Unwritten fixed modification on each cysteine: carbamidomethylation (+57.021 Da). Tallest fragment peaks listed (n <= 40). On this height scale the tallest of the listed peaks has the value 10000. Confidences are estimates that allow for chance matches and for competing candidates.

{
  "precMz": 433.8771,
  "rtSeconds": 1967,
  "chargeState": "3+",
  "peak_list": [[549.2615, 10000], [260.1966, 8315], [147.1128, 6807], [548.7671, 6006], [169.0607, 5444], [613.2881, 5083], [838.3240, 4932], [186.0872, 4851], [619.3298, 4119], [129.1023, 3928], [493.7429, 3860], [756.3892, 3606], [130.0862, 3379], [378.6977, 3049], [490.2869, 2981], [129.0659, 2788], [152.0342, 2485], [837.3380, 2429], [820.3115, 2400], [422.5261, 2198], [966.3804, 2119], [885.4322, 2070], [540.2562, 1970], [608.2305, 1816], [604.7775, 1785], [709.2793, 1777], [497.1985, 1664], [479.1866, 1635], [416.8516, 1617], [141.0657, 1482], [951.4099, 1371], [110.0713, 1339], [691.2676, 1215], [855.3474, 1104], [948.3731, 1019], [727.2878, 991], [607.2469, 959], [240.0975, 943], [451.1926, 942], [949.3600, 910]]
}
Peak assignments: y(1) +K at 147.1128; y(2) +I at 260.1966; y(4) +TE at 490.2869; y(5) +E at 619.3298; y(6) +H at 756.3892; y(6) 2+ at 378.6977; y(7) +E at 885.4322; y(8) 2+ +T at 493.7429; b(2) +GQ at 186.0872; y(1)-H2O at 129.1023; y(1)-NH3 at 130.0862; y(9)-H2O 2+ at 548.7671; y(9)-NH3 2+ at 549.2615; y(10)-NH3 2+ at 613.2881; b(2)-NH3 at 169.0607; int(TEHE) at 497.1985; immonium H at 110.0713
Ranking:
1. GQQTEHETEIK - confident
Mods: none
Monoisotopic mass: 1298.6103 Da
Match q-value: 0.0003
Source protein: Structural maintenance of chromosomes protein 4 (SMC4, Q12267)
Precursor neutral mass: 1298.609 Da

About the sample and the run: Taxon: Saccharomyces cerevisiae. Experimental condition: material: recombinant full-length Sgo1 with condensin holo-complex; treatment: BS3 crosslinking; extract: gel band, GluC then trypsin digest. Cleaved with trypsin. The spectra were recorded on Orbitrap Fusion Lumos.